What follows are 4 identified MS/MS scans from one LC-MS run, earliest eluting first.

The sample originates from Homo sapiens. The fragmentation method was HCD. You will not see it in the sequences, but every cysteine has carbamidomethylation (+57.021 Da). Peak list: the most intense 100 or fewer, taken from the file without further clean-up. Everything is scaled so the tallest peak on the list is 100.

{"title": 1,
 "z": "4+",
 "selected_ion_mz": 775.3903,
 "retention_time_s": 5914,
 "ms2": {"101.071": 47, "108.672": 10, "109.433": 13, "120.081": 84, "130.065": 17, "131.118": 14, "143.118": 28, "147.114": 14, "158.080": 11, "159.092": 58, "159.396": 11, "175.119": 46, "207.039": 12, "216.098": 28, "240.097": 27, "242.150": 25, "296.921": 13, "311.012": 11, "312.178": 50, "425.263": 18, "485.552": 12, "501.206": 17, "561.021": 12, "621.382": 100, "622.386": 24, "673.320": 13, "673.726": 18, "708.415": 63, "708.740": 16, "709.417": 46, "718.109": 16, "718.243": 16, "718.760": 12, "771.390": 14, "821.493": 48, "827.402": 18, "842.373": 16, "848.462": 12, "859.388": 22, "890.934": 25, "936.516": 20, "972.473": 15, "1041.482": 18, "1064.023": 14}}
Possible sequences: {"LQETSNWLLSQQQADGSFQDLSPVIHR via the M+1 peak": "90%"}
Peak identities:
imm. Q	101.071
imm. F	120.081
imm. W	159.092
y_1+	175.119
internal SQ	216.098
b_2+	242.150
y_2+	312.178
y_3+	425.263
y_5+	621.382
y_5+ 13C	622.386
b_6+	673.320
y_6+	708.415
y_6+ 13C	709.417
y_14++	771.390
y_7+	821.493
b_7-NH3+	842.373
b_7+	859.388
y_16-NH3++	890.934
y_8+	936.516
b_8+	972.473

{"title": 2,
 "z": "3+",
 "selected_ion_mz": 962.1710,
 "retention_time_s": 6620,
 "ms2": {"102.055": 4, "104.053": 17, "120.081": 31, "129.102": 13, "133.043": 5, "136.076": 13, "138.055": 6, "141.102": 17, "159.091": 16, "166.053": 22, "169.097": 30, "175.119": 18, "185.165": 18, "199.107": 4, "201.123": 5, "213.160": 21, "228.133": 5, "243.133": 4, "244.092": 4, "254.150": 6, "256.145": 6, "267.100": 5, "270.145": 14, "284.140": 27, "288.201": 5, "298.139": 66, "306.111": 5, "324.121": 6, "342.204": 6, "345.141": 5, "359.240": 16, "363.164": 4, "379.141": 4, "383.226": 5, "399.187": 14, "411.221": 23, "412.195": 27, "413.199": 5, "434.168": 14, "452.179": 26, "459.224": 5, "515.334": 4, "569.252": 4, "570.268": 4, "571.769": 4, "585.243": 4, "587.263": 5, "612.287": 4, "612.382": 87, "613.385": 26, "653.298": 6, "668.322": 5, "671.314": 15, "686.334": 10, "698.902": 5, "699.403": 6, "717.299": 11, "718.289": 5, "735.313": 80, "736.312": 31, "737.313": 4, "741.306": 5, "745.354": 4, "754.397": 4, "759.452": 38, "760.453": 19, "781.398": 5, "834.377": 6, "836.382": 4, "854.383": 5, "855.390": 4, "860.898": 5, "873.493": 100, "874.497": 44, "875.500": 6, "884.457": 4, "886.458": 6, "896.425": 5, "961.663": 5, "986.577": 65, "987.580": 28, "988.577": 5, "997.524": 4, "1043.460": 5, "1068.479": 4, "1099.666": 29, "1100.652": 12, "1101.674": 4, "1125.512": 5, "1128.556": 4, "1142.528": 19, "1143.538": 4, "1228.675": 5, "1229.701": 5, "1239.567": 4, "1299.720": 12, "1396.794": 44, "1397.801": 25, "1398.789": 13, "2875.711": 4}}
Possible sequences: {"VLETQDLNGDGLMTPAELINFPGVALR via the M+1 peak": "90%"}
Peak identities:
imm. E	102.055
imm. M	104.053
imm. F	120.081
internal PA-CO	141.102
internal PA	169.097
y_1+	175.119
a_2+	185.165
internal TP	199.107
b_2+	213.160
internal LN	228.133
internal LE	243.133
internal QD	244.092
internal PGV	254.150
internal TPA	270.145
y_2+	288.201
internal PAE	298.139
b_3+	342.204
internal TQD	345.141
y_3+	359.240
internal TPAE	399.187
internal PAEL	411.221
y_5+	515.334
y_6+	612.382
y_6+ 13C	613.385
b_6-H2O+	668.322
b_6+	686.334
y_13++	698.902
y_13++ 13C	699.403
y_7+	759.452
y_7+ 13C	760.453
y_8+	873.493
y_8+ 13C	874.497
y_8+ 13C2	875.500
y_9+	986.577
y_9+ 13C	987.580
y_9+ 13C2	988.577
b_10-NH3+	1068.479
y_10+	1099.666
b_11-NH3+	1125.512
b_11+	1142.528
b_11+ 13C	1143.538
y_13+	1396.794
y_13+ 13C	1397.801
Likely interfering peptide: AFCSFQIYAVPWQGTM[Oxidation], 2+, precursor 961.44. Ions: y_1+ 166.053, y_2+ 267.100, y_3+ 324.121, b_3+ 379.141, y_4+ 452.179, y_6+ 735.313, b_6+ 741.306, y_7+ 834.377, b_7+ 854.383

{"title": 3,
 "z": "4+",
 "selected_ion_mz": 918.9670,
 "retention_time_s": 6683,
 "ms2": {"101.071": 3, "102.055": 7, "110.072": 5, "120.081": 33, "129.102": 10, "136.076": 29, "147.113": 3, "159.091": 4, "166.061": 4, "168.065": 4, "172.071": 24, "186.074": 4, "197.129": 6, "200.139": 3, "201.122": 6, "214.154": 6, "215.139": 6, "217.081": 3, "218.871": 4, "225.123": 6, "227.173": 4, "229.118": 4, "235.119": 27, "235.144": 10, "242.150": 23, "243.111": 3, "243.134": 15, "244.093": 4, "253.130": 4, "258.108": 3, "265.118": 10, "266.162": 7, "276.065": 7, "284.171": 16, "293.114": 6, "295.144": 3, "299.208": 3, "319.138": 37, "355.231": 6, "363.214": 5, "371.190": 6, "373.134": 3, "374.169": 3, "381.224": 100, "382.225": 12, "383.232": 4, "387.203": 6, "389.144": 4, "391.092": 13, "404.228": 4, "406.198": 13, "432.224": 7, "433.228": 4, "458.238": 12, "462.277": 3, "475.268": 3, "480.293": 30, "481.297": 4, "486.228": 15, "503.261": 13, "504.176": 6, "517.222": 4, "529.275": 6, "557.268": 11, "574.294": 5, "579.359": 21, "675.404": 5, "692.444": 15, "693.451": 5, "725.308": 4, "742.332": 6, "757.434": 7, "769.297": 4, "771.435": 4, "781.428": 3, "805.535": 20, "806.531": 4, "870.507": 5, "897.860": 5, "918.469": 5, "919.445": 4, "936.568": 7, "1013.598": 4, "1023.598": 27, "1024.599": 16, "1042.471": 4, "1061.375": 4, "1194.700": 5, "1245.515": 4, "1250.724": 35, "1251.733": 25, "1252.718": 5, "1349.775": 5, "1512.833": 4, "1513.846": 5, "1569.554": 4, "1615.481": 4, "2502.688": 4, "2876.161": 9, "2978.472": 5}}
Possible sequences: {"GNFLAANDQELDCDILQLEYVGGISMLIVVPHK via the M+1 peak": "90%"}
Peak identities:
imm. Q	101.071
imm. E	102.055
imm. H	110.072
imm. F	120.081
y_1-H2O+	129.102
imm. Y	136.076
y_1+	147.113
b_2+	172.071
internal VP	197.129
internal IS	201.122
internal LQ-CO	214.154
internal EL-CO	215.139
internal EL-H2O	225.123
internal IL	227.173
internal LD	229.118
internal PH	235.119
internal LQ	242.150
internal EL	243.134
internal DQ	244.093
internal QE	258.108
internal EY-CO	265.118
y_2-H2O+	266.162
internal DC	276.065
y_2+	284.171
internal EY	293.114
b_3+	319.138
internal ILQ	355.231
y_3-H2O+	363.214
internal QEL	371.190
internal DQE	373.134
y_3+	381.224
y_3+ 13C	382.225
y_3+ 13C2	383.232
internal DCD	391.092
a_4+	404.228
internal LEY	406.198
b_4+	432.224
b_4+ 13C	433.228
a_5+	475.268
y_4+	480.293
y_4+ 13C	481.297
b_5-NH3+	486.228
b_5+	503.261
internal LDCD	504.176
b_6-NH3+	557.268
b_6+	574.294
y_5+	579.359
y_13++	675.404
y_6+	692.444
y_6+ 13C	693.451
y_7+	805.535
y_8+	936.568
y_9+	1023.598
y_9+ 13C	1024.599
b_10-H2O+	1042.471
y_12+	1250.724
y_12+ 13C	1251.733
y_13+	1349.775

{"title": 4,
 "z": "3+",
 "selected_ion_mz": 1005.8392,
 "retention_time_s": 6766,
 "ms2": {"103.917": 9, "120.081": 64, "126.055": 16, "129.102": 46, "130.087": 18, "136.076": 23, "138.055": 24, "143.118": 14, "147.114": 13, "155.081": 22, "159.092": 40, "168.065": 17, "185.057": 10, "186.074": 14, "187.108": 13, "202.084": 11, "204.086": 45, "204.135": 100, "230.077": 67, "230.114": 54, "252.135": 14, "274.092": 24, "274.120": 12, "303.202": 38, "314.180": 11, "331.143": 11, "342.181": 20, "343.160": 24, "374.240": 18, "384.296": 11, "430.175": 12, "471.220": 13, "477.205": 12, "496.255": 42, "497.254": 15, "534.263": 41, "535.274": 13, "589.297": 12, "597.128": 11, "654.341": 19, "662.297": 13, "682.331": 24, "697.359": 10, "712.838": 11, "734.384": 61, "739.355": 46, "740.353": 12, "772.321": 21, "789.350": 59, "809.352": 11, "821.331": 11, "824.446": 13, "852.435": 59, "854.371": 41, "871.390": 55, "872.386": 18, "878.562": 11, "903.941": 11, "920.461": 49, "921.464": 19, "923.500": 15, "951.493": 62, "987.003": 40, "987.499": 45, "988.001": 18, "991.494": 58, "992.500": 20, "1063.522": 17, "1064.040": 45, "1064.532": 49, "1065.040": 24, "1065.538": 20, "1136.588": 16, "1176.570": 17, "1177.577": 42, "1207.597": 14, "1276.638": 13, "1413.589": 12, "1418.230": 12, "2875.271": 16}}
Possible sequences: {"DNLQGNFVPGPPFWGLVNAAWSLCAVGK via the M+1 peak": "90%"}
Peak identities:
imm. F	120.081
y_1-H2O+	129.102
y_1-NH3+	130.087
y_1+	147.114
internal PG	155.081
imm. W	159.092
y_2-NH3+	187.108
a_2+	202.084
y_2+	204.135
b_2+	230.077
internal PGP	252.135
internal WS	274.120
y_3+	303.202
internal CAV	331.143
internal PPF	342.181
b_3+	343.160
y_4+	374.240
b_4+	471.220
y_9++	496.255
y_5+	534.263
internal PGPPFW	682.331
y_7+	734.384
b_7-NH3+	772.321
b_7+	789.350
b_8-NH3+	871.390
b_8-NH3+ 13C	872.386
y_8+	920.461
y_8+ 13C	921.464
y_18++	987.003
y_18++ 13C	987.499
y_18++ 13C2	988.001
y_9+	991.494
y_9+ 13C	992.500
y_20++	1064.040
y_11+	1176.570
y_11+ 13C	1177.577